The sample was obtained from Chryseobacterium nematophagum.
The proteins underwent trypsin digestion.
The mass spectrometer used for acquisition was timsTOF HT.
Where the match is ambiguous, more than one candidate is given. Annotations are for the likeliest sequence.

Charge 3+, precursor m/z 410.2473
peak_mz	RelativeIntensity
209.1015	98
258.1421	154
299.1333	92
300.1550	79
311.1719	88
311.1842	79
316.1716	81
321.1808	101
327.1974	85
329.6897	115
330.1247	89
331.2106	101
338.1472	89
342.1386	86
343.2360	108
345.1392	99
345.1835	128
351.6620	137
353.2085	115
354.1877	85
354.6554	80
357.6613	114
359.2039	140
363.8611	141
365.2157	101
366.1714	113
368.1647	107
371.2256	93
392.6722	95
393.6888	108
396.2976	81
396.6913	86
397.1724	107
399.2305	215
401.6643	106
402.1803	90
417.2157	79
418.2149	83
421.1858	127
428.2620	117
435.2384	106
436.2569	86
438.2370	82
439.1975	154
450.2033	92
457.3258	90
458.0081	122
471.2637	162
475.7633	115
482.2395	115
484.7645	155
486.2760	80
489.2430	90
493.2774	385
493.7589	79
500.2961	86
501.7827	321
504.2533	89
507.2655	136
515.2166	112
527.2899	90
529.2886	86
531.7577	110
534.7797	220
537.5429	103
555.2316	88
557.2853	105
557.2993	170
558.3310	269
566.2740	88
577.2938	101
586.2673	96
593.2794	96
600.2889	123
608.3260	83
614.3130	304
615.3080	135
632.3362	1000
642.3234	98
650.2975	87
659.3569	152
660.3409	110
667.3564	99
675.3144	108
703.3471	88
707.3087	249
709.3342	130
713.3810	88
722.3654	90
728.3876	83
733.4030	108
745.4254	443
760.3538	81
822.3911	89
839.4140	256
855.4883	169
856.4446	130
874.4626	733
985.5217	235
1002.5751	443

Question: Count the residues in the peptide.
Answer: It has 11 residues.

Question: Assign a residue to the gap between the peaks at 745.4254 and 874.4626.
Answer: A residue mass of 129.0426, that of glutamate (E), matches the observed gap of 129.0372.

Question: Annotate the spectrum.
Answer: 632.3362 (y6), 745.4254 (y7 +L), 874.4626 (y8 +E), 1002.5751 (y9 +K), 501.7827 (y9^2), 558.3310 (y10^2 +I), 428.2620 (y4-H2O), 557.2993 (y5-H2O), 615.3080 (y6-NH3), 728.3876 (y7-NH3), 856.4446 (y8-H2O), 985.5217 (y9-NH3), 493.2774 (y9-NH3^2), 300.1550 (internal-ELG)

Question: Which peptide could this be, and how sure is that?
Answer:
* LIKELGEGKNK - confident